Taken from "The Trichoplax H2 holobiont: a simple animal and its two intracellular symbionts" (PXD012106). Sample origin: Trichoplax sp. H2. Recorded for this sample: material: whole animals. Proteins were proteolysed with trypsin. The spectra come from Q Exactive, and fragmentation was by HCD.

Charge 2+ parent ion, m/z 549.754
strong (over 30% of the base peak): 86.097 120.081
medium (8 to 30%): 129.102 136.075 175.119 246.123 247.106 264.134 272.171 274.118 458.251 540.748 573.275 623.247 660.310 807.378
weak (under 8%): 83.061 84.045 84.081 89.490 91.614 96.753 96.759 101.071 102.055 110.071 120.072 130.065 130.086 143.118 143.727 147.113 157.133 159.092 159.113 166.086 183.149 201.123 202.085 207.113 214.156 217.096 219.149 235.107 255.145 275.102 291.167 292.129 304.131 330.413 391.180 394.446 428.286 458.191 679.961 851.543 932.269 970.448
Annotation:
| m/z | ion |
|---|---|
| 175.119 | y1 |
| 272.171 | y2 |
| 458.251 | y3 |
| 573.275 | y4 |
| 660.310 | y5 |
| 807.378 | y6 |
| 970.448 | y7 |
| 292.129 | b2 |
| 255.145 | y2-NH3 |
| 274.118 | b2-H2O |
| 275.102 | b2-NH3 |
| 623.247 | b5-H2O |
| 101.071 | a1 |
| 264.134 | a2 |
| 540.748 | p-H2O^2+ |
| 207.113 | int FS-CO |
| 217.096 | int FS-H2O |
| 235.107 | int FS |
| 84.045 | imm Q-NH3 |
| 120.081 | imm F |
| 136.075 | imm Y |
| 159.092 | imm W |
ID: QYFSDWPR (prob. 99%)
PTMs: none; Elemental formula: C52H67N13O14; Calculated mass: 1097.4930 Da; Matched intensity: 65%; Protein match: HP domain-containing protein (TRIADDRAFT_54421, B3RRZ6); Protein positions: 363-370; Order not fixed by the main ion series: none